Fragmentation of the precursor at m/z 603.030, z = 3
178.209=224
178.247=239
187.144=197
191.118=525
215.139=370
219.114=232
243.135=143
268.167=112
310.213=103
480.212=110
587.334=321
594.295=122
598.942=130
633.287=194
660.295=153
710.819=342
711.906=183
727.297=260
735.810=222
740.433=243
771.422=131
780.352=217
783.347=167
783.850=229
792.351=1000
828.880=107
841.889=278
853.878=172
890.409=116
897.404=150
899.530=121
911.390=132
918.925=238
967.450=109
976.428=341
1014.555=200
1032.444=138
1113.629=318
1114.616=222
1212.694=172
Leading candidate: ITIGPLVVDALRPVTDK (0.90)
Modifications: none; Formula: C82H143N21O24; Backbone bonds with an ion: 7 of 16; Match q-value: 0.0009; Measured neutral mass: 1806.068 Da; Specificity: one end was not made by the enzyme; Order taken from the database: I1-T2, P5-L6, A10-K17
Identified fragments:
178.209=224 none
178.247=239 none
187.144=197 a2
191.118=525 none
215.139=370 b2
219.114=232 none
243.135=143 none
268.167=112 internal IGP
310.213=103 b3-H2O
480.212=110 none
587.334=321 none
594.295=122 none
598.942=130 none
633.287=194 none
660.295=153 none
710.819=342 none
711.906=183 y13++
727.297=260 none
735.810=222 none
740.433=243 y14++
771.422=131 none
780.352=217 none
783.347=167 none
783.850=229 none
792.351=1000 none
828.880=107 none
841.889=278 none
853.878=172 none
890.409=116 none
897.404=150 none
899.530=121 y8
911.390=132 none
918.925=238 none
967.450=109 none
976.428=341 none
1014.555=200 y9
1032.444=138 none
1113.629=318 y10
1114.616=222 none
1212.694=172 y11

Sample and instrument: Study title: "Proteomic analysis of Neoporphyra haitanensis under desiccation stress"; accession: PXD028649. Taxonomy: Pyropia haitanensis. Freeze-dried thalli lysed in SDT buffer, acetone-precipitated, trypsin-digested, desalted; peptides fractionated and analysed by nano-LC (Easy-nLC 1200, PepMap C18) MS/MS on an Orbitrap Fusion Lumos; label-free quantification. Experimental condition: material: thalli; treatment: desiccation to 5% relative water content. The proteins underwent trypsin digestion. Spectra from Orbitrap Fusion Lumos, fragmentation method HCD.